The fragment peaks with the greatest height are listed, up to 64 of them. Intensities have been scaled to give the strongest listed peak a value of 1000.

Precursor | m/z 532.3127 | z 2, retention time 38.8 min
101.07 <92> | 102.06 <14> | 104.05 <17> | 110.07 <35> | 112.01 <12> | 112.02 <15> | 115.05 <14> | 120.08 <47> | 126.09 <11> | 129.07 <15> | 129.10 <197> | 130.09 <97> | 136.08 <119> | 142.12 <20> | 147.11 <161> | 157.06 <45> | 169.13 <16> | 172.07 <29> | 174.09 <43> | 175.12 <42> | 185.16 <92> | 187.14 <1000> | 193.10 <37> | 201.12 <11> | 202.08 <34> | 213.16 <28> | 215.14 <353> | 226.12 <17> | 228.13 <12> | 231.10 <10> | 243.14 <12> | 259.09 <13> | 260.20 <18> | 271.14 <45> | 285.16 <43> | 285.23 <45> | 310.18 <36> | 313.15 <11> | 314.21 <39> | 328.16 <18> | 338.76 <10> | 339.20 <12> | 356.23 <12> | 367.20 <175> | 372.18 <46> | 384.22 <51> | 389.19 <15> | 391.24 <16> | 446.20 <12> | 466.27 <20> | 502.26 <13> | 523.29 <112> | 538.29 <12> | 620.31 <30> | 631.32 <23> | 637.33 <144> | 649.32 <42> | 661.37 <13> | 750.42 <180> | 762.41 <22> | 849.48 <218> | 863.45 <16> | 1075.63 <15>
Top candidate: TLVINGVGYK
Reliability: 0.99
PTMs: none | Chemical formula: C49H82N12O14 | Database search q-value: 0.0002 | Protein: Large ribosomal subunit protein uL6 (rplF, S5ZR12) | Precursor neutral mass: 1062.611 Da | Residues whose order the peaks leave open: T1-L2
Interpreted peaks: 187.14 (a2) | 215.14 (b2) | 849.48 (y8) | 129.10 (y1-H2O) | 750.42 (y7) | 367.20 (y3) | 147.11 (y1) | 637.33 (y6) | 136.08 (Imm-Y) | 523.29 (y5) | 130.09 (y1-NH3) | 185.16 (internal-LV-CO) | 384.22 (internal-VING) | 271.14 (internal-NGV) | 285.16 (internal-ING) | 314.21 (b3) | 310.18 (y2) | 620.31 (y6-NH3) | 172.07 (internal-NG) | 213.16 (internal-LV) | 466.27 (y4) | 328.16 (internal-NGVG) | 228.13 (internal-IN)

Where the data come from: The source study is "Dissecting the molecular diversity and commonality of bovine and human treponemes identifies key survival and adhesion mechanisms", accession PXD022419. Recorded for this sample: organism: Treponema pedis; material: cell pellet. Protein digestion was performed with trypsin. The instrument used was Q Exactive.